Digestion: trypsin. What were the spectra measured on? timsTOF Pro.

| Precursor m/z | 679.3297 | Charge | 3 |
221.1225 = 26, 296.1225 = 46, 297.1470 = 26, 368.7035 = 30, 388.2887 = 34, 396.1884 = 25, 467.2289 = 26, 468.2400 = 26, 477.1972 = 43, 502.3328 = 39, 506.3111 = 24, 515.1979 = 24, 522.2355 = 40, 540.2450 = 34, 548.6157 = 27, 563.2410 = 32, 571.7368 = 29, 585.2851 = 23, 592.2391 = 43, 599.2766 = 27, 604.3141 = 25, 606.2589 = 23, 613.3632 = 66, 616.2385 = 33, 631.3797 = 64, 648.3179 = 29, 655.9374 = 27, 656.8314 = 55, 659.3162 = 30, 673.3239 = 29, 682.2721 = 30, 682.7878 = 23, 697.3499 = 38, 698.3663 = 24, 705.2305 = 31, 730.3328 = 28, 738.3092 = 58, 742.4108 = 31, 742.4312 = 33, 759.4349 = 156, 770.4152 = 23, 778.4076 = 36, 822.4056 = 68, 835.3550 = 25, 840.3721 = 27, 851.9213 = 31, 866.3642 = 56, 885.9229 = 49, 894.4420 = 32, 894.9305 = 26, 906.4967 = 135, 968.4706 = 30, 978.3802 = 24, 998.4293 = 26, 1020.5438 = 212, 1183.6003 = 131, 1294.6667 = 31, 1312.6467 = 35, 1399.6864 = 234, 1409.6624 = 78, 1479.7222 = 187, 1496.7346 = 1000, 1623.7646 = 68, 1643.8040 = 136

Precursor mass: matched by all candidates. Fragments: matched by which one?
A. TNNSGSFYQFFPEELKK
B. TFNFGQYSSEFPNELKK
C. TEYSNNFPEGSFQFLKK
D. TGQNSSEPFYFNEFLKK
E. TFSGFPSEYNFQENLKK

Option E.

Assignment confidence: almost certain, 99%
Labelled peaks:
* 388.2887 = y3
* 477.1972 = PSEY internal
* 502.3328 = y4
* 522.2355 = b5-H2O
* 540.2450 = b5
* 613.3632 = y5-H2O
* 631.3797 = y5
* 648.3179 = y10-NH3++
* 656.8314 = y10++
* 673.3239 = parent-H2O+++
* 738.3092 = PSEYNF internal
* 742.4108 = y6-NH3
* 759.4349 = y6
* 822.4056 = y13++
* 835.3550 = b8-H2O
* 885.9229 = y15-NH3++
* 894.4420 = y15++
* 906.4967 = y7
* 998.4293 = b9-H2O
* 1020.5438 = y8
* 1183.6003 = y9
* 1312.6467 = y10
* 1399.6864 = y11
* 1479.7222 = y12-NH3
* 1496.7346 = y12
* 1643.8040 = y13